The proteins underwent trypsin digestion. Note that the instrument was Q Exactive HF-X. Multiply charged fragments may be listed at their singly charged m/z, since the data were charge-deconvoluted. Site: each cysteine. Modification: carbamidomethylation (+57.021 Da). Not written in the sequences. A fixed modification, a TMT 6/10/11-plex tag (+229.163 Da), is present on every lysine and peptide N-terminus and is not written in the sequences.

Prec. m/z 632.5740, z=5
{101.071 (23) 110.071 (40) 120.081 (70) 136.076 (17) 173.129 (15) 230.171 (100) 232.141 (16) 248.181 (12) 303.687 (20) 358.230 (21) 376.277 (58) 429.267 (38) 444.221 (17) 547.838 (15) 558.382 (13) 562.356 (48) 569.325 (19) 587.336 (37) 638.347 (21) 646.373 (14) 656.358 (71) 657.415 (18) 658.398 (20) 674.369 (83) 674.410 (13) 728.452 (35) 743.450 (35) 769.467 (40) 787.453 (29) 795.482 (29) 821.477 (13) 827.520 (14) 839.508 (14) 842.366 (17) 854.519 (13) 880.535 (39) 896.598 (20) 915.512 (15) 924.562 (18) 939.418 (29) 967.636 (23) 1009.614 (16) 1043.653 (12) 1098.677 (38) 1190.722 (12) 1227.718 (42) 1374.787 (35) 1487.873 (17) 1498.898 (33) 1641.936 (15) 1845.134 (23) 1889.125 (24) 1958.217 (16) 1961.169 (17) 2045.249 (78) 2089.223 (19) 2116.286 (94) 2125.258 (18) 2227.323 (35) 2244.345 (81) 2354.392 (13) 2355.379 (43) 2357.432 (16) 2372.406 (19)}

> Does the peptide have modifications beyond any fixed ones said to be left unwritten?
None.

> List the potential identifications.
- QAASSLQQASLKLFEMAYKK (99%)

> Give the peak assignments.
[(101.071, "immonium Q"), (120.081, "immonium F"), (136.076, "immonium Y"), (230.171, "whole tag"), (358.230, "b1"), (376.277, "y1"), (429.267, "b2"), (558.382, "int SLK"), (569.325, "b4-18"), (587.336, "b4"), (646.373, "a5"), (656.358, "b5-18"), (674.369, "b5"), (787.453, "b6"), (896.598, "y3"), (915.512, "b7"), (967.636, "y4"), (1098.677, "y5"), (1227.718, "y6"), (1374.787, "y7"), (1487.873, "y8"), (1845.134, "y9"), (1958.217, "y10"), (2045.249, "y11"), (2116.286, "y12"), (2227.323, "y13-17"), (2244.345, "y13"), (2354.392, "y14-18"), (2355.379, "y14-17"), (2372.406, "y14")]

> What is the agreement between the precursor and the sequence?
Expected m/z 632.5742; deviation -0.3 ppm.

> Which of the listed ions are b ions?
b1, b2, b4, b5, b6 and b7.

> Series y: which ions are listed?
y1, y3, y4, y5, y6, y7, y8, y9, y10, y11, y12, y13 and y14.

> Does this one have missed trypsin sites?
2: after K12 and K19.